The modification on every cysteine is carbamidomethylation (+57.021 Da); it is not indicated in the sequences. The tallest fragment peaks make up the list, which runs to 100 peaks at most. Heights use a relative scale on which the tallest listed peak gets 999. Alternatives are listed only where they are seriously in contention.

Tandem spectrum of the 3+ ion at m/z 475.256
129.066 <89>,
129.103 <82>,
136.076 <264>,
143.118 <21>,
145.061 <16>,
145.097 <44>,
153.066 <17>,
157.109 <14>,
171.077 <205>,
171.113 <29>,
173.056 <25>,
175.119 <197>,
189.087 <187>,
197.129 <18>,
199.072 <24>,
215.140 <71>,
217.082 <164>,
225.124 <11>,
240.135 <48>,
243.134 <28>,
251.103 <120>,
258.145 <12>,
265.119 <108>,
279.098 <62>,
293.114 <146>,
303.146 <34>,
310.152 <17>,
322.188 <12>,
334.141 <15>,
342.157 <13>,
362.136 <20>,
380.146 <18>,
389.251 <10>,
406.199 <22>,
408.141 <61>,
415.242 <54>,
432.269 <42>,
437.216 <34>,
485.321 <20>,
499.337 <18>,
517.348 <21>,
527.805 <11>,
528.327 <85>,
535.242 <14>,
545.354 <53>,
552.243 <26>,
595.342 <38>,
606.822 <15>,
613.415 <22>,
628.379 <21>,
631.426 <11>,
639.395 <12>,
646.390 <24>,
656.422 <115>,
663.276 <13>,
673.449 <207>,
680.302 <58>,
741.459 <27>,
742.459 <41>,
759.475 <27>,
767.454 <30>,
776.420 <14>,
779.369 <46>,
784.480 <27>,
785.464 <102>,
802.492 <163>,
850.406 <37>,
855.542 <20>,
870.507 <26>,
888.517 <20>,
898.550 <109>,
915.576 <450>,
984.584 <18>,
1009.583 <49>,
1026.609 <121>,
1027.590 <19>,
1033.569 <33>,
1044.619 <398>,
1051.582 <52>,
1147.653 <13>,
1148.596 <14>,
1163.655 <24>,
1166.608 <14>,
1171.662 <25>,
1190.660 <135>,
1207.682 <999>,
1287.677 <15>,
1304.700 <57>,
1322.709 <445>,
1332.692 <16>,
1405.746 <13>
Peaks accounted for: y1 +R at 175.119, y3 +TR at 432.269, y4 +I at 545.354, y5 +K at 673.449, y6 +E at 802.492, y7 +I at 915.576, y8 +E at 1044.619, y9 +Y at 1207.682, y10 +D at 1322.709, b2 +TD at 217.082, b3 +Y at 380.146, y1-H2O at 157.109, y3-NH3 at 415.242, y4-NH3 at 528.327, y5-NH3 at 656.422, y6-H2O at 784.480, y6-NH3 at 785.464, y7-NH3 at 898.550, y8-H2O at 1026.609, y8-NH3 at 1027.590, y9-NH3 at 1190.660, y9-H2O 2+ at 595.342, y10-H2O at 1304.700, b2-H2O at 199.072, b3-H2O at 362.136, a2 at 189.087, int. IT-H2O at 197.129, int. IT at 215.140, int. EI-H2O at 225.124, int. EK-H2O at 240.135, int. EI at 243.134, int. DY-CO at 251.103, int. EK at 258.145, int. YE-CO at 265.119, int. DY at 279.098, int. YE at 293.114, int. YEI at 406.199, int. DYE at 408.141, int. KITR at 499.337, int. YEIE at 535.242, imm Y at 136.076
Top candidate: TDYEIEKITRR (prob. 0.99)
PTMs: none
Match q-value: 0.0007
Protein: Glutamate dehydrogenase (gdh-1, Q23621)
Position in protein: 172-182
Taxon: Caenorhabditis elegans
Cleavage: one end was not made by the enzyme
Residues the ladder does not order: T9-R10

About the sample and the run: The material is from Caenorhabditis elegans. Proteins were proteolysed with chymotrypsin.